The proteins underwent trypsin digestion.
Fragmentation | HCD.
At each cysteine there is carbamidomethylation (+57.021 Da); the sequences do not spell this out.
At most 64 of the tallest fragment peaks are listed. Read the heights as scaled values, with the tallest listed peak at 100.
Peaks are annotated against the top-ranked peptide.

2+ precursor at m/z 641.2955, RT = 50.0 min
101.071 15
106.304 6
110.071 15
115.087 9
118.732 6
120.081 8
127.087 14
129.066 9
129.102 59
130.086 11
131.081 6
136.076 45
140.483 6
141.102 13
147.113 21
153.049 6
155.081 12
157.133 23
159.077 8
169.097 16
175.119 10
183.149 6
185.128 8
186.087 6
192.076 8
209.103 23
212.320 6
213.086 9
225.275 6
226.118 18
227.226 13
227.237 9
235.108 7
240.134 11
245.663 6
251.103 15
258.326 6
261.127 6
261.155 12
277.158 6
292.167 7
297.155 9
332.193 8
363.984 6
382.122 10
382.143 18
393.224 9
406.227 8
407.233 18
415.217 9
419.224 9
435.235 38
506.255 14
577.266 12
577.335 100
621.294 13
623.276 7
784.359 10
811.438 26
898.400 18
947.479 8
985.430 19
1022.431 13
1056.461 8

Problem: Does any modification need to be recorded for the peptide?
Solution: Modifications to report: none.

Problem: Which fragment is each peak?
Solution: 175.119 [y1 +R] | 435.235 [y3 +PY] | 621.294 [y5 +AD] | 784.359 [y6 +Y] | 898.400 [y7 +N] | 985.430 [y8 +S] | 1056.461 [y9 +A] | 577.266 [y10++ +P] | 129.066 [b2 +AG] | 226.118 [b3 +P] | 297.155 [b4 +A] | 101.071 [a2] | 136.076 [immonium Y]

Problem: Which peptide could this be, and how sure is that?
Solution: AGPASNYADPYR [0.99]

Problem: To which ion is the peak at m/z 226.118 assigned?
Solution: m/z 226.118: b3, the first 3 residues (AGP), charge 1+.